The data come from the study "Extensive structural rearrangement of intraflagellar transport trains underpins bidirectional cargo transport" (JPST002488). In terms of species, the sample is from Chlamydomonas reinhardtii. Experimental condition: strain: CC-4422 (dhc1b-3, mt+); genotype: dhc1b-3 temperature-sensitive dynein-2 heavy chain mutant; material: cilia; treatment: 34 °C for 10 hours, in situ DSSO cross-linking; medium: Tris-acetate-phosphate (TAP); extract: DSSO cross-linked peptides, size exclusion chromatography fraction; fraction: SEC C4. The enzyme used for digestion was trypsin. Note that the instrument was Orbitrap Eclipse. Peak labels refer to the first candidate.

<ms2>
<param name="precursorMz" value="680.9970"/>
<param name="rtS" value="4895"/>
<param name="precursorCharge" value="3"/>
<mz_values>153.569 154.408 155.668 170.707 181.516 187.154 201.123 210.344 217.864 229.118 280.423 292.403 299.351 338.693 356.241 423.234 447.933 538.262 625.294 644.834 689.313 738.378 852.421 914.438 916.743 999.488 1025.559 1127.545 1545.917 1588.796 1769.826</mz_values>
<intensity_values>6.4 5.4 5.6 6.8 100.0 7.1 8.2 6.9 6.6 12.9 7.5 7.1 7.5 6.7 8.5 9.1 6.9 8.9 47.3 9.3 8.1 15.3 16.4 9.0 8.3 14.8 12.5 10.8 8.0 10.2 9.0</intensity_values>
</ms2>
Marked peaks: y_5 (625.29); y_7 (852.42); y_6 (738.38); y_8 (999.49); b_2 (229.12); y_9 (1127.55); y_3 (423.23); b_8 (914.44); y_4 (538.26); a_2 (201.12)
Proposed sequence: LDSGWNQIQFNLSDFTR 0.99
Theoretical neutral mass: 2039.9701 Da
Precursor mass error: -0.5 ppm
Cleavages seen: 8 of 16
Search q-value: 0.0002
From protein: Cilia- and flagella-associated protein 20 (CFAP20, A8IU92)
Position in protein: 125-141
Species: Chlamydomonas reinhardtii
Neutral mass: 2039.969 Da